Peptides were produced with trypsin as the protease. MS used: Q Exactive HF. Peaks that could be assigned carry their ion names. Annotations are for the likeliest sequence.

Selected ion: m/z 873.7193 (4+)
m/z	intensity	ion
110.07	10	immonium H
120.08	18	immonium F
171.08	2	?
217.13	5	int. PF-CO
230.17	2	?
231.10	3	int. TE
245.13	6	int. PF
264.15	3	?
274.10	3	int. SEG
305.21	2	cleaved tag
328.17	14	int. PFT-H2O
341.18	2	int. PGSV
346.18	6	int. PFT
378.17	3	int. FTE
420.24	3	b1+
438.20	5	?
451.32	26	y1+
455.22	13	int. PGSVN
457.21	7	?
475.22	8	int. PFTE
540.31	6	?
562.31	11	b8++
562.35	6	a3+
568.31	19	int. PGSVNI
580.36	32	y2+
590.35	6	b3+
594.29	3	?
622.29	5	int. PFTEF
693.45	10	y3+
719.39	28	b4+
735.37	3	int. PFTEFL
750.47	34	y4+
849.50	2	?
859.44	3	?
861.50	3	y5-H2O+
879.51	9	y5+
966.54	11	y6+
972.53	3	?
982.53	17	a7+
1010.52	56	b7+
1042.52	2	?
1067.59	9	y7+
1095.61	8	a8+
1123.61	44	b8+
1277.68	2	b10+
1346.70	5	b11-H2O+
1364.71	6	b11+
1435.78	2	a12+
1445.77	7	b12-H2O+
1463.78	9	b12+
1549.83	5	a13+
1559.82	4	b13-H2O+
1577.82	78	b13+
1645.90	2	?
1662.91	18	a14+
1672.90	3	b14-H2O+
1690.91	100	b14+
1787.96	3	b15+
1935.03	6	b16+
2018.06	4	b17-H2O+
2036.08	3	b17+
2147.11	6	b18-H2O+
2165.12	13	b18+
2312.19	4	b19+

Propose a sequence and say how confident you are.
#1 (tmtpro)-DGIEPGHIPGSVNIPFTEFLTSEGLEK(tmtpro) [confident]

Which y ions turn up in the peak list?
y1, y2, y3, y4, y5, y6 and y7.